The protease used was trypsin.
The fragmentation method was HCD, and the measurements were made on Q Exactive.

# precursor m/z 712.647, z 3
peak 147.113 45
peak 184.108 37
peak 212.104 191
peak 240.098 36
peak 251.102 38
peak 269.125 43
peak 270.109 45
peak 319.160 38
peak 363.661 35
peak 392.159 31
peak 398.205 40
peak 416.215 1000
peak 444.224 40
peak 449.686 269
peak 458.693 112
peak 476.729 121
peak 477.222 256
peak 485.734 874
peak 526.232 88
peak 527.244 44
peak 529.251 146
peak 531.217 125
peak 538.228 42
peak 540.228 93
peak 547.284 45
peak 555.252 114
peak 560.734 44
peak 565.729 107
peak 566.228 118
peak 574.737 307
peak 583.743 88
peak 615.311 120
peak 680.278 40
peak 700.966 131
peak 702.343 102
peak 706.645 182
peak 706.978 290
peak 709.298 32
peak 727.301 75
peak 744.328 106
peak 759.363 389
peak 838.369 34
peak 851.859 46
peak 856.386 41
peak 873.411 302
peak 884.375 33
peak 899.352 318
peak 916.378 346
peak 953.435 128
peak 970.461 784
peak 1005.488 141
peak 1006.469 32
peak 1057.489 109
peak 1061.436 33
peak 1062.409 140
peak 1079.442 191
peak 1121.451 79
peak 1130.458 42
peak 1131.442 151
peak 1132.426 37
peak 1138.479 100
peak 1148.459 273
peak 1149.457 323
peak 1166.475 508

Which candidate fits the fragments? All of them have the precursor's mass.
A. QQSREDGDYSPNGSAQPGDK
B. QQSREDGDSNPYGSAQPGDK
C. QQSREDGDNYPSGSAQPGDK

Choice A, QQSREDGDYSPNGSAQPGDK. b and y ions with a match: 18 for A, 9 for B and 9 for C.

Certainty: 0.99
Assigned peaks: 147.113: y(1) +K, 319.160: y(3) +GD, 416.215: y(4) +P, 615.311: y(6) +AQ, 702.343: y(7) +S, 759.363: y(8) +G, 873.411: y(9) +N, 970.461: y(10) +P, 485.734: y(10)^2+, 1057.489: y(11) +S, 529.251: y(11)^2+, 744.328: b(6), 916.378: b(8) +GD, 458.693: b(8)^2+, 1079.442: b(9) +Y, 540.228: b(9)^2+, 1166.475: b(10) +S, 583.743: b(10)^2+, 398.205: y(4)-H2O, 527.244: y(5)-NH3, 856.386: y(9)-NH3, 953.435: y(10)-NH3, 476.729: y(10)-H2O^2+, 477.222: y(10)-NH3^2+, 240.098: b(2)-NH3, 727.301: b(6)-NH3, 363.661: b(6)-H2O^2+, 899.352: b(8)-NH3, 449.686: b(8)-H2O^2+, 1061.436: b(9)-H2O, 1062.409: b(9)-NH3, 531.217: b(9)-H2O^2+, 1148.459: b(10)-H2O, 1149.457: b(10)-NH3, 574.737: b(10)-H2O^2+, 680.278: b(12)-H2O^2+, 851.859: b(16)-H2O^2+, 1138.479: a(10), 706.645: prec-H2O^3+, 706.978: prec-NH3^3+, 184.108: PN-CO internal, 212.104: PN internal, 251.102: YS internal, 269.125: PNG internal, 270.109: PGD internal, 555.252: PNGSAQ internal